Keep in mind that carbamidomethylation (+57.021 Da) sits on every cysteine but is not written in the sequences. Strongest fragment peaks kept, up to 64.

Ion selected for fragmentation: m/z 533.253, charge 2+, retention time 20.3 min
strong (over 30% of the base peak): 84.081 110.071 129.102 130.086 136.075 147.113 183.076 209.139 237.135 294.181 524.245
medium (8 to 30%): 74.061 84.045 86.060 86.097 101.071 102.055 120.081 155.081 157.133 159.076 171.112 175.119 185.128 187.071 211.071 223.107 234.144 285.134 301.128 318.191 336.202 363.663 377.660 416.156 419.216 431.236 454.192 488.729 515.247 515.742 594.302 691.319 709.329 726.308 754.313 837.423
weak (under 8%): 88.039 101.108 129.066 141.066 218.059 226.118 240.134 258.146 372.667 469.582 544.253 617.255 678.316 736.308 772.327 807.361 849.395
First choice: [+42.0106]-ADKDYHFK (99%)
Explained intensity: 60%
Bond coverage: 6 of 7
From protein: Nucleophosmin (NPM1, P06748)
Organism: Homo sapiens
Assigned peaks: immonium K-NH3 84.081 | a1 86.060 | immonium D 88.039 | immonium K 101.108 | immonium H 110.071 | immonium F 120.081 | y1-H2O 129.102 | y1-NH3 130.086 | immonium Y 136.075 | y1 147.113 | b2-H2O 211.071 | int(HF) 285.134 | y2 294.181 | int(YH) 301.128 | b6-H2O++ 377.660 | int(DYH) 416.156 | y6++ 419.216 | y3 431.236 | b4-H2O 454.192 | parent-H2O++ 524.245 | int(KDYH) 544.253 | y4 594.302 | b5-H2O 617.255 | y5-H2O 691.319 | y5 709.329 | b6-H2O 754.313 | b6 772.327 | y6 837.423

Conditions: The sample originates from Homo sapiens. Sample details: material: cultured cells; medium: RPMI 1640 with 10% fetal calf serum. Digestion: trypsin. Fragmentation = HCD.